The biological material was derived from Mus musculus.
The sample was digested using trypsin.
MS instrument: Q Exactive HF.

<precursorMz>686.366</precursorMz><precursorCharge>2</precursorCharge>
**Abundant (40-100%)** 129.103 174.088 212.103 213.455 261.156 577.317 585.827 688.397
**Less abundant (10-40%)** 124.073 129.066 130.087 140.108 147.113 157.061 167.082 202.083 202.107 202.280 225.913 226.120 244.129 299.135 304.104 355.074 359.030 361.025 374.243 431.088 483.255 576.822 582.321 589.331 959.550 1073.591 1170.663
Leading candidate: NSPNSK(+56.03)VNTLNK
Match confidence: 0.90
Mods: propionylation on K6; Chemical formula: C57H98N18O21; Calculated mass: 1370.7154 Da; Bond coverage: 8 of 11; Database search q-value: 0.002; Protein: Trifunctional enzyme subunit alpha, mitochondrial (Hadha, Q8BMS1); Residues: 55-66; Order not shown by the fragments: N1-S2, S5-K6, N8-T9
Assignments: 147.113: y1 | 261.156: y2 | 374.243: y3 | 589.331: y5 | 688.397: y6 | 959.550: y8 | 1073.591: y9 | 1170.663: y10 | 585.827: y10²⁺ | 202.083: b2 | 299.135: b3 | 129.103: y1-H2O | 130.087: y1-NH3 | 244.129: y2-NH3 | 576.822: y10-H2O²⁺ | 577.317: y10-NH3²⁺ | 174.088: a2 | 212.103: int. PN | 483.255: int. PNSK(+56.03) | 582.321: int. PNSK(+56.03)V